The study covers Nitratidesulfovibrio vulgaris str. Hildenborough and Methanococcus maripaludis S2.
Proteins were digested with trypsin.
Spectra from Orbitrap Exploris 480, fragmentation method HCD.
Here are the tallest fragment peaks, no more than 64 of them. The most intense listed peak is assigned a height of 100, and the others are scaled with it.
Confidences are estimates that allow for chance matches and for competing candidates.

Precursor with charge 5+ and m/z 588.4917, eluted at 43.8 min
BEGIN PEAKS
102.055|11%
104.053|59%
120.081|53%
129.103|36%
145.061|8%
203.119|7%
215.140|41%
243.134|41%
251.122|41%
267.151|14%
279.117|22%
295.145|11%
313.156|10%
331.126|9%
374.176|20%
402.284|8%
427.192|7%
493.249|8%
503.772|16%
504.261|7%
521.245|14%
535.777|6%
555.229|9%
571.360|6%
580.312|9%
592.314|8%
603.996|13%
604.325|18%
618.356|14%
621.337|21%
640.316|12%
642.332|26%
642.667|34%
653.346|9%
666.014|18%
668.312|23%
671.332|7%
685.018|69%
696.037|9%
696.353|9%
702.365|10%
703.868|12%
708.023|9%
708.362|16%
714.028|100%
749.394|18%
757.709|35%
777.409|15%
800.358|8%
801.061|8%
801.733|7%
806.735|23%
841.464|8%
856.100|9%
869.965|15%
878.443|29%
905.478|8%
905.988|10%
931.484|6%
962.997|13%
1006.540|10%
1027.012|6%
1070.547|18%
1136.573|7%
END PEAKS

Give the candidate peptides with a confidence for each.
LEMFFMSGADAGKFTEAVKEMTDRVK [0.99]

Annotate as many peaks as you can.
Imm-E: 102.06
Imm-M: 104.05
Imm-F: 120.08
y1-H2O: 129.10
SG internal: 145.06
a2: 215.14
b2: 243.13
MF-CO internal: 251.12
FF-CO internal: 267.15
MF internal: 279.12
FF internal: 295.15
SGAD internal: 331.13
b3: 374.18
y3: 402.28
a4: 493.25
y8++: 503.77
b4: 521.25
EMFF internal: 555.23
y15+++: 580.31
y16+++: 604.00
y16+++ isotope: 604.33
y5: 618.36
a5: 640.32
y17+++: 642.33
y17+++ isotope: 642.67
y11++: 653.35
y18+++: 666.01
b5: 668.31
y19+++: 685.02
y12++: 703.87
y20+++: 714.03
y6: 749.39
y21+++: 757.71
y13++: 777.41
y22+++: 806.74
y14++: 841.46
y15++: 869.97
y7: 878.44
y16++: 905.48
y17++: 963.00
y8: 1006.54
y19++: 1027.01
y20++: 1070.55

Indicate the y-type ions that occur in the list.
y3, y5, y6, y7, y8, y11, y12, y13, y14, y15, y16, y17, y18, y19, y20, y21 and y22.

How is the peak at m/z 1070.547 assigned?
The ion y20++ accounts for m/z 1070.547: the last 20 residues (SGADAGKFTEAVKEMTDRVK), charge 2+.

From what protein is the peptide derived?
F420-non-reducing hydrogenase vhu iron-sulfur subunit D (vhuD, Q6LWL3, Methanococcus maripaludis), residues 100 to 125.